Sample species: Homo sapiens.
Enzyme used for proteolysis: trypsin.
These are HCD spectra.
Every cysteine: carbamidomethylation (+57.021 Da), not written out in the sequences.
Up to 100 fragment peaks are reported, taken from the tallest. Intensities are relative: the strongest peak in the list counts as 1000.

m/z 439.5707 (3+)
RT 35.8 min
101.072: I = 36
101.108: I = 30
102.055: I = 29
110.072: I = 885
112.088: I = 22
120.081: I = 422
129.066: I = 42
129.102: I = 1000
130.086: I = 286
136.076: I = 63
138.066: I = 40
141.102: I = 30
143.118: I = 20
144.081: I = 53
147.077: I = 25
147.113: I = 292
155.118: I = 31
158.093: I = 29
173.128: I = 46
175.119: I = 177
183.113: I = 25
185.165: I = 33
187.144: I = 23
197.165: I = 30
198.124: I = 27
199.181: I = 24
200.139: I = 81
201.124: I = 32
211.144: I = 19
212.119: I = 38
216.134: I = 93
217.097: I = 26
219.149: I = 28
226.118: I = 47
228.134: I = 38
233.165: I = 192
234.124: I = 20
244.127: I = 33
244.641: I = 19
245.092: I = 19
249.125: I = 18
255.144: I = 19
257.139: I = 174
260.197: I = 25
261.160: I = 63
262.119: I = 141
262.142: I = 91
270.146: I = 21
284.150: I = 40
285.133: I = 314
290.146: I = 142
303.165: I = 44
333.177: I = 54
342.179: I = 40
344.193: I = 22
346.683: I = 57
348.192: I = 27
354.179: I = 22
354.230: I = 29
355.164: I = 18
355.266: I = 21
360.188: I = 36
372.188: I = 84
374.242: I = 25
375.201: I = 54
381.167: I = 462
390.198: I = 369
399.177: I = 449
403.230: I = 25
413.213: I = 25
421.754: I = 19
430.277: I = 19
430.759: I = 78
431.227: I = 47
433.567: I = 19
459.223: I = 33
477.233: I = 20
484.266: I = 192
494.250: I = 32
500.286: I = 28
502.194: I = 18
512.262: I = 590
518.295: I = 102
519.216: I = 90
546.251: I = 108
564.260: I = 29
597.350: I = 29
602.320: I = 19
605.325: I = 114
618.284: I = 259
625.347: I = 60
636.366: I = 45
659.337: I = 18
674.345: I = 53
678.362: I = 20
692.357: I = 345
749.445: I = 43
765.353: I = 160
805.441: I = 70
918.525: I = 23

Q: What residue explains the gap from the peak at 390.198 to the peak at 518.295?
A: The spacing comes out at 128.097. That corresponds to lysine (K), residue mass 128.095.

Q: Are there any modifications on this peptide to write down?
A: None.

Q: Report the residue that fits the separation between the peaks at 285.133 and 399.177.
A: Observed difference: 114.044. Matching residue: asparagine (N). Residue mass: 114.043.

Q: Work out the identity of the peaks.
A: internal-GA-CO = 101.072 | K immonium = 101.108 | H immonium = 110.072 | F immonium = 120.081 | internal-GA = 129.066 | y1-H2O+ = 129.102 | y1-NH3+ = 130.086 | y1+ = 147.113 | internal-LS-CO = 173.128 | internal-LS-H2O = 183.113 | internal-SK-H2O = 198.124 | internal-NL-CO = 200.139 | internal-LS = 201.124 | internal-SK = 216.134 | internal-NL = 228.134 | internal-FN-CO = 234.124 | y2-H2O+ = 244.127 | a2+ = 257.139 | internal-FN = 262.119 | y2+ = 262.142 | b2+ = 285.133 | y6++ = 303.165 | y3+ = 333.177 | internal-SKGA = 344.193 | y7++ = 346.683 | internal-SSKG = 360.188 | y4-H2O+ = 372.188 | internal-FNL = 375.201 | b3-H2O+ = 381.167 | y4+ = 390.198 | b3+ = 399.177 | parent-H2O+++ = 433.567 | a4+ = 484.266 | b4-H2O+ = 494.250 | y5-H2O+ = 500.286 | b4+ = 512.262 | y5+ = 518.295 | a5+ = 597.350 | y6+ = 605.325 | b5+ = 625.347 | y7-H2O+ = 674.345 | y7+ = 692.357 | y8+ = 805.441 | y9+ = 918.525

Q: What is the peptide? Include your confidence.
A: HFNLLSSKGADK - 99%

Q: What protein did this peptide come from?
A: Protein HTATIP2 (HTATIP2, Q9BUP3), residues 126 to 137.

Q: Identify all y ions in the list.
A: y1, y2, y3, y4, y5, y6, y7, y8 and y9.

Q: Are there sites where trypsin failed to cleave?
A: Missed cleavages: 1; C-terminal to K8.

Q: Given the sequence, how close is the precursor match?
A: Calc. m/z 439.5701, error +1.4 ppm.